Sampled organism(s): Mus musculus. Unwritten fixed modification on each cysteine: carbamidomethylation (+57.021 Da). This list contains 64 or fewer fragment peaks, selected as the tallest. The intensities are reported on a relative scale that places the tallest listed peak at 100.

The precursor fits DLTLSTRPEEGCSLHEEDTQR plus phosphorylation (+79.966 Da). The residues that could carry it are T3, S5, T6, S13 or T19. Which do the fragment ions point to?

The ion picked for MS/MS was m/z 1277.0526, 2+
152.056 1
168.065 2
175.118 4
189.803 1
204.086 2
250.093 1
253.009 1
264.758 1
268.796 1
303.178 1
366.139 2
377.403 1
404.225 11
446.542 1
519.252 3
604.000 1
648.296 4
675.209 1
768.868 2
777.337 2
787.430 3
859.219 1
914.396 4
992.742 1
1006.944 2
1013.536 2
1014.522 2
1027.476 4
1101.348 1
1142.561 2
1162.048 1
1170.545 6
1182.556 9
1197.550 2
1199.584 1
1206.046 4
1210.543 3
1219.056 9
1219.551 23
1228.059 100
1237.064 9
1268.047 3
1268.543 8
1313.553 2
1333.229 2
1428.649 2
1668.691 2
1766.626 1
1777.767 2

The modification is assigned to S13: DLTLSTRPEEGCS[Phospho]LHEEDTQR. Modification at S13 explains y3 at 404.225, y7 at 914.396 and y8 at 1027.476; modification at T19 does not. Placement on S13 fits b7 at 787.430, b9 at 1013.536 and b10 at 1142.561; placement on T6 does not. The ion evidence from b7 at 787.430, b9 at 1013.536 and b10 at 1142.561 matches a modified S13 and not a modification on S5.

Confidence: very strong
Annotation: 1228.059 precursor-H3PO4^2 | 1219.551 y20^2 | 404.225 y3 | 1182.556 b11-NH3 | 1268.543 precursor-NH3^2 | 1170.545 y20-H3PO4^2 | 1027.476 y8 | 175.118 y1 | 914.396 y7 | 648.296 y5 | 1268.047 precursor-H2O^2 | 787.430 b7 | 1210.543 y20-H2O^2 | 519.252 y4 | 777.337 y6 | 1428.649 b13-H3PO4 | 1142.561 b10 | 1006.944 y17-H3PO4^2 | 1313.553 y11-H3PO4 | 1668.691 y14-H3PO4 | 1013.536 b9 | 1014.522 b9 M+1 | 1199.584 b11 | 303.178 y2